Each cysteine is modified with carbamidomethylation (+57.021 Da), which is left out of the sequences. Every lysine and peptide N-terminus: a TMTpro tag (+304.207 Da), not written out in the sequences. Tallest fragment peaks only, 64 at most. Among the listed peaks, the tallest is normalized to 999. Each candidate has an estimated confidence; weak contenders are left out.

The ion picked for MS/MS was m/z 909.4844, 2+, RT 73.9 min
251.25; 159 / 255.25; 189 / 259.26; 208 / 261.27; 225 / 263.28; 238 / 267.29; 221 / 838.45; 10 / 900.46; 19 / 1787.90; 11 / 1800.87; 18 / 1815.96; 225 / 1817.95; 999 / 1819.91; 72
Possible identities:
  ESGSAMLSQGDK | 0.60
Neutral mass: 1816.954 Da
Annotation:
y5: 838.45
precursor: 1817.95

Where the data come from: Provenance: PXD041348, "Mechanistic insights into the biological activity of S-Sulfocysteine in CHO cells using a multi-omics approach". Sample species: Cricetulus griseus. Cleavage enzyme: trypsin. Source instrument: timsTOF Pro.